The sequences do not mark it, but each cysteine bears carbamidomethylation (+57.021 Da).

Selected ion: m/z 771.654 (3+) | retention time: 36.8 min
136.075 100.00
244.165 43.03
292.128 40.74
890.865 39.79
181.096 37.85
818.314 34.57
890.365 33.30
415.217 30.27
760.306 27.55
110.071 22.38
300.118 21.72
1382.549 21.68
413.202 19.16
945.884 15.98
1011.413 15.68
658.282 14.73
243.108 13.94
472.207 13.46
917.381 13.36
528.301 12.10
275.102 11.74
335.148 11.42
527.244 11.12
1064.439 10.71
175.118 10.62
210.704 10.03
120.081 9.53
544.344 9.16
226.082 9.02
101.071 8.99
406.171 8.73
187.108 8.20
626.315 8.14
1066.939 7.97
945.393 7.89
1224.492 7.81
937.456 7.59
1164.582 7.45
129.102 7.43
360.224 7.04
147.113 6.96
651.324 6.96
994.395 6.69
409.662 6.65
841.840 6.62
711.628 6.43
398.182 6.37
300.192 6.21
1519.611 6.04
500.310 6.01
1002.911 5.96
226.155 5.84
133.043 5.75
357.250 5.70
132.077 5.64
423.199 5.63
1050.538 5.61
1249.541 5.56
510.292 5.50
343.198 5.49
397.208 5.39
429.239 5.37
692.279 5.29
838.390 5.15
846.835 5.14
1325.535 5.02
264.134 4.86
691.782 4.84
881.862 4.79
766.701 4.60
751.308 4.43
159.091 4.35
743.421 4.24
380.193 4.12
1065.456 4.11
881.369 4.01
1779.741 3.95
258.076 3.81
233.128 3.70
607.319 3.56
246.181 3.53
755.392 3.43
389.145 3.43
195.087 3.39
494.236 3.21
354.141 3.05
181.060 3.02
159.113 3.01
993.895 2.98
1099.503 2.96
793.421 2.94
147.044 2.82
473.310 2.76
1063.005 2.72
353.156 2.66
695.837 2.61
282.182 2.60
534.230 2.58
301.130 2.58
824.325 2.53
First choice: YQNQPYHGTCFVCWHCR
Confidence in the match: near certain, 99%
PTMs: only the fixed ones | Chemical formula: C101H137N31O27S3 | Backbone bonds with an ion: 15 of 16 | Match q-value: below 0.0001 | Precursor neutral mass: 2311.940 Da | Order not fixed by the main ion series: Y1-Q2
Peak annotations: 175.118 y1 | 335.148 y2 | 472.207 y3 | 658.282 y4 | 818.314 y5 | 409.662 y5++ | 917.381 y6 | 1064.439 y7 | 1224.492 y8 | 1325.535 y9 | 1382.549 y10 | 691.782 y10++ | 1519.611 y11 | 760.306 y11++ | 841.840 y12++ | 1779.741 y13 | 890.365 y13++ | 1011.413 y15++ | 292.128 b2 | 406.171 b3 | 534.230 b4 | 751.308 y11-H2O++ | 881.369 y13-H2O++ | 881.862 y13-NH3++ | 945.393 y14-H2O++ | 945.884 y14-NH3++ | 1002.911 y15-NH3++ | 1066.939 y16-NH3++ | 275.102 b2-NH3 | 389.145 b3-NH3 | 264.134 a2 | 195.087 int(HG) | 243.108 int(QN) | 301.130 int(YH) | 398.182 int(PYH) | 101.071 imm. Q | 110.071 imm. H | 120.081 imm. F | 133.043 imm. C(cam) | 136.075 imm. Y | 159.091 imm. W | 692.279 y10++ 13C | 890.865 y13++ 13C

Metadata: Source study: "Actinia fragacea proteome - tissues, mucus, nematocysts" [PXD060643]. The specimen is from Actinia fragacea. Sample conditions: material: nematocysts; extract: SDT buffer protein extract, trypsin digest. The peptides come from proteins digested with trypsin. Acquisition was done on Q Exactive HF.